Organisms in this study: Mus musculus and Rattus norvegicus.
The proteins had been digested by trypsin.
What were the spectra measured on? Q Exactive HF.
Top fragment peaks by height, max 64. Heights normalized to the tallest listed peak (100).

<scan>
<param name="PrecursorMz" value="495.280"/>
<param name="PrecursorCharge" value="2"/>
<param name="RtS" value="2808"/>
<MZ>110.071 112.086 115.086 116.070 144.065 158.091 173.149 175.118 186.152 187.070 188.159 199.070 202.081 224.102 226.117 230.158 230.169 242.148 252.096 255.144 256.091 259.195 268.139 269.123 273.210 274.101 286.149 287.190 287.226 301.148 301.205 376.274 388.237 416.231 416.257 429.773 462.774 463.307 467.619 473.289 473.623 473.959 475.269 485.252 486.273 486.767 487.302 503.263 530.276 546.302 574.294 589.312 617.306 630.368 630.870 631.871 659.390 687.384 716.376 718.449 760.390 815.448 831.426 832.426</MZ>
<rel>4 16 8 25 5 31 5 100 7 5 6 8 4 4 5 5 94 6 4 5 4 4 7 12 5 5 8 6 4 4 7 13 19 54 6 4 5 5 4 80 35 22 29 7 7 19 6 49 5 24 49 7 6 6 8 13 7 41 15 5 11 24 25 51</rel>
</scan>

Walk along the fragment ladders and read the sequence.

Precursor neutral mass is 988.545 Da (m/z 495.280, charge state 2+).

The b-ion series, read from the N-terminus, with a start of 1.007 (one proton):
b1 287.190: +286.183 = G with the terminal +229.16
b2 416.231: +129.041 = E
b3 503.263: +87.032 = S
b4 574.294: +71.031 = A
b5 687.384: +113.090 = L/I
b6 815.448: +128.064 = Q
MH+ minus water minus the last b ion: 156.09 = R

So the match is [TMT6plex]-GESALQR, and its mass works out to 988.550 Da. The masses do not tell L from I, so that choice is not read from the ladders.

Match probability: 95%
Peak annotations: 175.118 = y1 | 230.169 = tag ion | 416.231 = b2 | 574.294 = b4 | 503.263 = b3 | 687.384 = b5 | 158.091 = y1-17 | 475.269 = a3 | 815.448 = b6 | 546.302 = a4 | 388.237 = a2 | 486.767 = parent-17^2+ | 112.086 = immonium R-17 | 286.149 = y2-17 | 485.252 = b3-18 | 659.390 = a5 | 486.273 = parent-18^2+ | 242.148 = int LQ | 287.190 = b1 | 416.257 = y3 | 259.195 = a1